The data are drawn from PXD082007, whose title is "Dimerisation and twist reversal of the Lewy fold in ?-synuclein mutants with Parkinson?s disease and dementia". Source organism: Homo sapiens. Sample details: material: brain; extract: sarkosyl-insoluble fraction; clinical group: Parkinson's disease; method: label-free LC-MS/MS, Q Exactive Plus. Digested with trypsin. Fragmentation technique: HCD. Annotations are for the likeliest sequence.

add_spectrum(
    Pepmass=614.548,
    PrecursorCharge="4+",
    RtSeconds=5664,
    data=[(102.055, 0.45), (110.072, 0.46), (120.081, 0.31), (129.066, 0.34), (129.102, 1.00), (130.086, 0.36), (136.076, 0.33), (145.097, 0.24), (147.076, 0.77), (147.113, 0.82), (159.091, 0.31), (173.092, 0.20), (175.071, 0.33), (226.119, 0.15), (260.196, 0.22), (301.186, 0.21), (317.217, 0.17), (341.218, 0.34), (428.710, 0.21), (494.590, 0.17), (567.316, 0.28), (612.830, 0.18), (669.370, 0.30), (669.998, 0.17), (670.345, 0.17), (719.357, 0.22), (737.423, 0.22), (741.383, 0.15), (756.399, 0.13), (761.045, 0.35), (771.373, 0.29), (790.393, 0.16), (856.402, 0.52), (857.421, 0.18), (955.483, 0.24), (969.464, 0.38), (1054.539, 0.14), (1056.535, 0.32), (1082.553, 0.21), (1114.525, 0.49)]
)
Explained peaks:
y1 147.113
y2 260.196
y3 317.217
y7 719.357
y8^2+ 428.710
y9 955.483
y10 1054.539
y14^2+ 741.383
y14^3+ 494.590
y18^3+ 669.998
y21^3+ 761.045
b2 175.071
y1-18 129.102
y1-17 130.086
a2 147.076
int AT-28 145.097
int AT 173.092
int PQ 226.119
immonium E 102.055
immonium H 110.072
Assignment: SSSSVHLM(+15.99)EPQTTVVHN(+0.98)ATDGIK
Conf.: 0.80
Other contenders: nothing close